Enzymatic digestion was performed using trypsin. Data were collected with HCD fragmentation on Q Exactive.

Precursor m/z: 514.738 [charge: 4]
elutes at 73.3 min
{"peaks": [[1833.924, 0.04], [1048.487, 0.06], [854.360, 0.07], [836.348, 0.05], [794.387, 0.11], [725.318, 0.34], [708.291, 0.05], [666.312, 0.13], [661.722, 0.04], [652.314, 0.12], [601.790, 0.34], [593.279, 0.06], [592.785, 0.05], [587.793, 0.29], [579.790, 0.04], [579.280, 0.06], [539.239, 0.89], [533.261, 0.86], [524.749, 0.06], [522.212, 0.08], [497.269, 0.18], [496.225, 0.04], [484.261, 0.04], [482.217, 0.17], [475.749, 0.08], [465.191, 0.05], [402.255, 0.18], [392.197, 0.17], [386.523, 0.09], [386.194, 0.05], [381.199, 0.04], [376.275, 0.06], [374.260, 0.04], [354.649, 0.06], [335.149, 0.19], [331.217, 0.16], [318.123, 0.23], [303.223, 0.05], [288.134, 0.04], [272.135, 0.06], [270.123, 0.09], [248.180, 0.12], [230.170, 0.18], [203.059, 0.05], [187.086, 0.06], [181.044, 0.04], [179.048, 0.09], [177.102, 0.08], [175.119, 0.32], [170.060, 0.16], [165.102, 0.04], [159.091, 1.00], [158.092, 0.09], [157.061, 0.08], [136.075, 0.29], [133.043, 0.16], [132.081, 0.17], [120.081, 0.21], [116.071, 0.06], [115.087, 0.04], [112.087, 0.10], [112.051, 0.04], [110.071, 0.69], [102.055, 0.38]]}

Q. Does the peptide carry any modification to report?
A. Affirmative: a TMT 6/10/11-plex tag on the N-terminus and carbamidomethylation on C13.

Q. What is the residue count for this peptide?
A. 14 residues long.

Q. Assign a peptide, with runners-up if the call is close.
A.
1) [+229.1629]-TANYDRDHEWGFC[+57.0215]R | firm

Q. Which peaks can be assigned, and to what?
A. y(1) (175.119) | y(2) (335.149) | y(3) (482.217) | y(4) (539.239) | y(4)++ (270.123) | y(5) (725.318) | y(6) (854.360) | b(1) (331.217) | b(2) (402.255) | b(5) (794.387) | b(6)++ (475.749) | b(7)++ (533.261) | b(8)++ (601.790) | b(9)++ (666.312) | y(1)-NH3 (158.092) | y(2)-NH3 (318.123) | y(3)-NH3 (465.191) | y(4)-NH3 (522.212) | y(5)-NH3 (708.291) | y(5)-NH3++ (354.649) | y(6)-H2O (836.348) | b(7)-NH3 (1048.487) | b(7)-NH3++ (524.749) | b(8)-H2O++ (592.785) | b(8)-NH3++ (593.279) | a(1) (303.223) | a(2) (374.260) | int(DR) (272.135) | immonium E (102.055) | immonium H (110.071) | immonium R-NH3 (112.087) | immonium F (120.081) | immonium C(cam) (133.043) | immonium Y (136.075) | immonium W (159.091) | tag ion (230.170)